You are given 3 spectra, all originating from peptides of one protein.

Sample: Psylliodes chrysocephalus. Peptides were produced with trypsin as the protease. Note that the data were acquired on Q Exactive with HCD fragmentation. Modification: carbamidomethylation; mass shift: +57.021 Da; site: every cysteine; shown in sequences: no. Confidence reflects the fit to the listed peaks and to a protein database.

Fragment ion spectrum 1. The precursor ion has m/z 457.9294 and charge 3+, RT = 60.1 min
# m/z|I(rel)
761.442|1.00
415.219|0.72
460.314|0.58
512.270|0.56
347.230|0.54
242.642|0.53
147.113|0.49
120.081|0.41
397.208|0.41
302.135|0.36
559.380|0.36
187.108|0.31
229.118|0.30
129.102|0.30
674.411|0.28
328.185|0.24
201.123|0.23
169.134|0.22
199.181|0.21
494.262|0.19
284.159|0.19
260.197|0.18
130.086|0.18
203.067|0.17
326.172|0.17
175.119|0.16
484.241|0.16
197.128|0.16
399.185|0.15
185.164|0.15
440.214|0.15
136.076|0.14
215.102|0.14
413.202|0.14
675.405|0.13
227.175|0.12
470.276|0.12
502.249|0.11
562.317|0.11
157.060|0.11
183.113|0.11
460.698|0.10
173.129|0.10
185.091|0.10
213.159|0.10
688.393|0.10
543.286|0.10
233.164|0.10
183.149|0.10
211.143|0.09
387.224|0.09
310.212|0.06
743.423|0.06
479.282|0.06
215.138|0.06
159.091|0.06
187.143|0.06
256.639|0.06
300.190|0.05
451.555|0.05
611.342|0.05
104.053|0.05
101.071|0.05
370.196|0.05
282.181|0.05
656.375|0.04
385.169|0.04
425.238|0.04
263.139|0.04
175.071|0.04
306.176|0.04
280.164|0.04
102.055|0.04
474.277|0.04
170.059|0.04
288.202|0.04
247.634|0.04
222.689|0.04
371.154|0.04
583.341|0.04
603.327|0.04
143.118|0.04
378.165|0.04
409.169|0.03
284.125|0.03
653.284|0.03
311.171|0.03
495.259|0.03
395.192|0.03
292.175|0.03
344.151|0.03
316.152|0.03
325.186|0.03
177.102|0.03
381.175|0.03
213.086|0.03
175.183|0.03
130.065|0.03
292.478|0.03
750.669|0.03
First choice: LDVSPVSDVISIK
Confidence: very high
Fragment ions:
mz,ion
129.102,y1-H2O
130.086,y1-NH3
147.113,y1
169.134,int(PV-CO)
175.071,int(SD-CO)
185.091,int(SP)
185.164,int(VI-CO)
187.108,int(VS)
197.128,int(PV)
201.123,a2
203.067,int(SD)
213.159,int(VI)
215.102,int(DV)
229.118,b2
260.197,y2
284.125,int(DVS-H2O)
284.159,int(VSP)
300.190,a3
302.135,int(DVS)
328.185,b3
347.230,y3
387.224,a4
397.208,b4-H2O
399.185,int(DVSP)
415.219,b4
460.314,y4
470.276,y9-H2O²⁺
479.282,y9²⁺
494.262,b5-H2O
512.270,b5
559.380,y5
583.341,a6
611.342,b6
674.411,y6
743.423,y7-H2O
761.442,y7

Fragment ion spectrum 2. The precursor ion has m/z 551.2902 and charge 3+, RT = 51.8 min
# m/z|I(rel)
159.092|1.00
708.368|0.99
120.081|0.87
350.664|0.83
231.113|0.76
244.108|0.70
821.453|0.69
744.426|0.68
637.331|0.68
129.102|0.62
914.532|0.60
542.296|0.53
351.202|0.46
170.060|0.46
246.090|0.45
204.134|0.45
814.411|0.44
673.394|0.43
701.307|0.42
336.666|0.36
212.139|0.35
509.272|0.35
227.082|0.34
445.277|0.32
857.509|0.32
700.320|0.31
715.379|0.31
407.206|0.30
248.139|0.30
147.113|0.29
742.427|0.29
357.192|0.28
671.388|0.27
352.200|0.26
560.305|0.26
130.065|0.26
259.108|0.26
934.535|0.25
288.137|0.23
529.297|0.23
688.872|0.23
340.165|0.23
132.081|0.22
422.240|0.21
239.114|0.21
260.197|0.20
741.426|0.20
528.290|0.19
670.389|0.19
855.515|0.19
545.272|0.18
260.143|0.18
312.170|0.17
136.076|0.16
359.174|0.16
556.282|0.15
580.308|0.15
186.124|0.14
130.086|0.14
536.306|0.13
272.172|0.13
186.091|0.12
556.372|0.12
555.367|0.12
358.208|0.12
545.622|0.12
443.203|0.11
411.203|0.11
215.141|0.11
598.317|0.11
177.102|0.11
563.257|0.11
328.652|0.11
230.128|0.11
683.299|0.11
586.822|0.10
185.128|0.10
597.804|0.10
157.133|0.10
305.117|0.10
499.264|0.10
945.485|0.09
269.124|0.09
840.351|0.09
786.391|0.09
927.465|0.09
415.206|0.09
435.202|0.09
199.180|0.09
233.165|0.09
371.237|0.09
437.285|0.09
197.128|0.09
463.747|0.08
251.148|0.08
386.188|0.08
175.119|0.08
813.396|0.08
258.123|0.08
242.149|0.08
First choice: QFGFTHIIAGASAFGK
Confidence: very high
Fragment ions:
mz,ion
120.081,immonium F
129.102,y1-H2O
130.086,y1-NH3
147.113,y1
186.124,y2-H2O
204.134,y2
242.149,int(IAG)
248.139,a2
258.123,b2-H2O
259.108,b2-NH3
350.664,b6-H2O²⁺
351.202,y3
352.200,int(THI)
407.206,b7-H2O²⁺
422.240,y4
443.203,int(GFTH)
463.747,b8-H2O²⁺
499.264,b9-H2O²⁺
509.272,y5
536.306,y11²⁺
563.257,b5-H2O
580.308,y6
586.822,y12²⁺
637.331,y7
688.872,y14²⁺
700.320,b6-H2O
701.307,b6-NH3
708.368,y8
821.453,y9
927.465,b8-NH3
934.535,y10
Another precursor seems to contribute: MNLADALVPR (2+), giving y1 175.119, b2 246.090, y2 272.172, b3 359.174, y3 371.237, y6 670.389, y7 741.426

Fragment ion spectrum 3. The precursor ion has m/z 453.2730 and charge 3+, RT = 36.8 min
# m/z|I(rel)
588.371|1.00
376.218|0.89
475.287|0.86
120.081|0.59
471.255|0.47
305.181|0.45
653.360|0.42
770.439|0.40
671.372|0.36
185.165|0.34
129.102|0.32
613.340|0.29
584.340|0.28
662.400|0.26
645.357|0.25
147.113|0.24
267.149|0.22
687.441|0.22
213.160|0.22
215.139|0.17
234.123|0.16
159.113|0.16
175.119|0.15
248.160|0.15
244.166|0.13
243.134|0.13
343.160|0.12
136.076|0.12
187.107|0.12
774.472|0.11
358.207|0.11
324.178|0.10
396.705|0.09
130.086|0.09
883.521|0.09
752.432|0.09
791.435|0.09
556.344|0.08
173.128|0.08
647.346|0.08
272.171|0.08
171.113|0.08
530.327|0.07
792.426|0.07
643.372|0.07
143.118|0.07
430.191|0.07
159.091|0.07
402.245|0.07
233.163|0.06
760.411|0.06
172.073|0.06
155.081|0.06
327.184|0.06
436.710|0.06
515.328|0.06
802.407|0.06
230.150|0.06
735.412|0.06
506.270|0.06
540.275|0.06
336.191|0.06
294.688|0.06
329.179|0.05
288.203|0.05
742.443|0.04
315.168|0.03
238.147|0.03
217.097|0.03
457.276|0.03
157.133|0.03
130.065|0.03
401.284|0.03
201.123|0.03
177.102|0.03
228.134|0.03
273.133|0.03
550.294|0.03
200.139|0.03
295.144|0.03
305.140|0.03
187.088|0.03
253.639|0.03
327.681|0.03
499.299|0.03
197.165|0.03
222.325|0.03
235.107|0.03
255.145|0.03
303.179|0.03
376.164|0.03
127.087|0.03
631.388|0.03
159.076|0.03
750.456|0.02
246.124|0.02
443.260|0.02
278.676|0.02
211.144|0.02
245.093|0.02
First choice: KLGGDISVLVAGTK
Confidence: very high
Fragment ions:
mz,ion
129.102,y1-H2O
130.086,y1-NH3
143.118,int(LG-CO)
147.113,y1
159.076,int(GT)
159.113,int(SV-CO)
171.113,int(LG)
173.128,int(IS-CO)
185.165,int(VL-CO)
187.107,int(SV)
201.123,int(IS)
213.160,int(VL)
228.134,int(LGG)
230.150,y2-H2O
238.147,y5²⁺
248.160,y2
294.688,y6²⁺
305.181,y3
327.184,b7-H2O²⁺
327.681,b7-NH3²⁺
329.179,int(VAGT)
336.191,b7²⁺
343.160,int(LGGD)
358.207,y4-H2O
376.218,y4
443.260,a5
457.276,y5-H2O
471.255,b5
475.287,y5
556.344,a6
584.340,b6
588.371,y6
643.372,a7
653.360,b7-H2O
671.372,b7
687.441,y7
742.443,a8
752.432,b8-H2O
770.439,b8
774.472,y8
883.521,b9

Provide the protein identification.
Electron transfer flavoprotein subunit alpha (PSYICH_LOCUS4205, A0A9P0CMN7).

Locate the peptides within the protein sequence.
KLGGDISVLVAGTK (43-56), QFGFTHIIAGASAFGK (99-114), LDVSPVSDVISIK (124-136).

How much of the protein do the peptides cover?
43 of its 328 residues (13%).